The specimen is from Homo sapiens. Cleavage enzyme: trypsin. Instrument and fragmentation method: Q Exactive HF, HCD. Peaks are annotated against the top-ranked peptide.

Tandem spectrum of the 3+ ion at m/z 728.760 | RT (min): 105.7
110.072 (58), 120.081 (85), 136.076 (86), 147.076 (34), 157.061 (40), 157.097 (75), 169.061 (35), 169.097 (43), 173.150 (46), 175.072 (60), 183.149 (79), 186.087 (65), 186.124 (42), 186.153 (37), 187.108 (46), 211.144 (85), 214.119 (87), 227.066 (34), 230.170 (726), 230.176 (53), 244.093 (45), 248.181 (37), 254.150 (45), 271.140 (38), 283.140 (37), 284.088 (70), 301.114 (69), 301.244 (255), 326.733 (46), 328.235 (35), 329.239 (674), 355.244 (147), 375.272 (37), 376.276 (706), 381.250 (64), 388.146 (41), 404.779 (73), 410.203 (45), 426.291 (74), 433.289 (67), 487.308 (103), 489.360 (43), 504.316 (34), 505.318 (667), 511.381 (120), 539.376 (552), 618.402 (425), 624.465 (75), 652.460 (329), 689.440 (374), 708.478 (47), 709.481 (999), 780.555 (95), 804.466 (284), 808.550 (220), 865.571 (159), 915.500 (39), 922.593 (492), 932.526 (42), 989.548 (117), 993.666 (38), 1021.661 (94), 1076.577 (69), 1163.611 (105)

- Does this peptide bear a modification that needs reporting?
  Yes, specifically a TMT 6/10/11-plex tag on the N-terminus and a TMT 6/10/11-plex tag on K18.

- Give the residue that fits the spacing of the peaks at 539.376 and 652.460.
  The step is 113.084; leucine or isoleucine (L/I) has residue mass 113.084 and matches it.

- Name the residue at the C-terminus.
  K (lysine).

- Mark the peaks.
  376.276 y1 +K[TMT6plex], 505.318 y2 +E, 618.402 y3 +L, 689.440 y4 +A, 804.466 y5 +D, 932.526 y6 +Q, 989.548 y7 +G, 1076.577 y8 +S, 1163.611 y9 +S, 329.239 b1 +[TMT6plex]-V, 426.291 b2 +P, 539.376 b3 +I, 652.460 b4 +I, 709.481 b5 +G, 808.550 b6 +V, 865.571 b7 +G, 922.593 b8 +G, 1021.661 b9 +V, 487.308 y2-H2O, 915.500 y6-NH3, 301.244 a1, 511.381 a3, 624.465 a4, 780.555 a6, 993.666 a9, 147.076 int SS-CO, 157.061 int SS-H2O, 157.097 int GV, 169.097 int VS-H2O, 175.072 int SS, 183.149 int PI-CO, 186.087 int GQ, 187.108 int VS, 211.144 int PI, 214.119 int GVG, 244.093 int QD, 271.140 int GVGG, 301.114 int GQD, 381.250 int PIIG, 388.146 int SGQD, 230.170 intact tag

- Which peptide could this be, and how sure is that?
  {"[TMT6plex]-VPIIGVGGVSSGQDALEK[TMT6plex]": "high, 99%"}

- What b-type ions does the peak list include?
  b1, b2, b3, b4, b5, b6, b7, b8 and b9.

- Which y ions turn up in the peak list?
  y1, y2, y3, y4, y5, y6, y7, y8 and y9.

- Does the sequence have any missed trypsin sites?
  None were missed.

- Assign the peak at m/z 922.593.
  That peak, m/z 922.593, is b8: the first 8 residues (VPIIGVGG), charge 1+.